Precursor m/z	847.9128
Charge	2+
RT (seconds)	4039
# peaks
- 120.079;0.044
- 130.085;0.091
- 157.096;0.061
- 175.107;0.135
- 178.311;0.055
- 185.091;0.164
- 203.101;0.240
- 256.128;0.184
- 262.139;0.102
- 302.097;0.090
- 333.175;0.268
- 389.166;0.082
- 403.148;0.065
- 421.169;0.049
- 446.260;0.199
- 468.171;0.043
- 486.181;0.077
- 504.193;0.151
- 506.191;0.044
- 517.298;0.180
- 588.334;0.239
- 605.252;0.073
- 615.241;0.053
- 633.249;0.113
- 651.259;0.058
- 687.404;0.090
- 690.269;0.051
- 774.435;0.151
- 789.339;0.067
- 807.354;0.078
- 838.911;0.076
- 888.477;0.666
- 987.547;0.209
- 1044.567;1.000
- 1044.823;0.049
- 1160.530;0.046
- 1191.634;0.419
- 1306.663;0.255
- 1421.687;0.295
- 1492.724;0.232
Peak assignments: 1044.57 is y11; 888.48 is y9; 1191.63 is y12; 1421.69 is y14; 333.18 is y3; 1306.66 is y13; 203.10 is b2; 588.33 is y6; 1492.72 is y15; 987.55 is y10; 446.26 is y4; 256.13 is b3-H2O; 517.30 is y5; 185.09 is b2-H2O; 774.44 is y8; 504.19 is b5; 175.11 is a2; 633.25 is b6-H2O; 262.14 is y2; 130.09 is y1-NH3; 302.10 is internal ADD; 687.40 is y7; 389.17 is b4; 807.35 is b8; 486.18 is b5-H2O; 838.91 is precursor-H2O²⁺; 789.34 is b8-H2O; 403.15 is internal TADD; 157.10 is internal GV; 651.26 is b6; 690.27 is b7-H2O; 1160.53 is b12-H2O; 120.08 is imm. F
Potential peptides:
#1 TTADDFGVNSVAALADK | near certain, 99%
Modifications: none | Elemental formula: C72H115N19O28 | Theoretical neutral mass: 1693.8159 Da | Mass error: -2.9 ppm | Matched intensity: 94% | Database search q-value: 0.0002 | Precursor neutral mass: 1693.811 Da | Residues the ladder does not order: D16-K17

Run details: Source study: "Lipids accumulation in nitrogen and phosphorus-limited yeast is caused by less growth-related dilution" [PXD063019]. Species in the dataset: Yarrowia lipolytica and Rhodotorula toruloides. Digestion protease: trypsin. MS2 fragmentation method: HCD.